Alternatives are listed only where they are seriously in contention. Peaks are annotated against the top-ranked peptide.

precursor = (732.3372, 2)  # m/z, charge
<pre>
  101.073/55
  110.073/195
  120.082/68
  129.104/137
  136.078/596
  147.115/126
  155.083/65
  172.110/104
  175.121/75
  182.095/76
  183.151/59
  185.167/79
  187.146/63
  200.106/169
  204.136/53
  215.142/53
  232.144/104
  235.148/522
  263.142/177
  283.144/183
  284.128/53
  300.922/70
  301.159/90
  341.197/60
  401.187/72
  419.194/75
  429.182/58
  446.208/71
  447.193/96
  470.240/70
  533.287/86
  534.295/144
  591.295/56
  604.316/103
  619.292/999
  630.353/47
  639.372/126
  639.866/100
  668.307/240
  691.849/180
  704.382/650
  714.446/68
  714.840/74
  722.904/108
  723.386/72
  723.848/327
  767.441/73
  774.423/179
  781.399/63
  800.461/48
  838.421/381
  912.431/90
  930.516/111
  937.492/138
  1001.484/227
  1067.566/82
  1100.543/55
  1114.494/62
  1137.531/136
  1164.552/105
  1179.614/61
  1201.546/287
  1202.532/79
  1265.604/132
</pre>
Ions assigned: 175.121 y1; 232.144 y2; 912.431 y8; 1114.494 y10; 1201.546 y11; 263.142 b2; 1137.531 y11-CH4SO; 419.194 b4-H2O; 235.148 a2; 120.082 immonium F; 136.078 immonium Y
Best match: YVSSDGTEM[Oxidation]FVGR (0.90)
Mods: oxidation on M9 | Molecular formula: C62H94N16O23S | Calculated monoisotopic mass: 1462.6398 Da | Bonds covered: 5 of 12 | Protein match: Rqc2 homolog RqcH (fbnA, A0A1D2KVW8) | Residues: 450-462 | Protein's organism: Brochothrix thermosphacta | Neutral mass: 1462.660 Da | Residues the ladder does not order: Y1-V2, S4-D5, G6-V11
Further peaks fit a co-eluting peptide: QATYYGIGM[Oxidation]STTR/2 at m/z 732.85, with 200.106 b2; 668.307 y6; 781.399 y7; 838.421 y8; 1001.484 y9; 1164.552 y10; 1265.604 y11

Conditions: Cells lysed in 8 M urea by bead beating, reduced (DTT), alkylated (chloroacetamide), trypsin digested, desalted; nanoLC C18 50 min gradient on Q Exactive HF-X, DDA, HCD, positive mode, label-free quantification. Sample details: material: bacterial cells; medium: meat simulation medium; time: exponential growth phase. The digesting enzyme was trypsin. Fragment spectra were generated by HCD and measured on Q Exactive HF-X.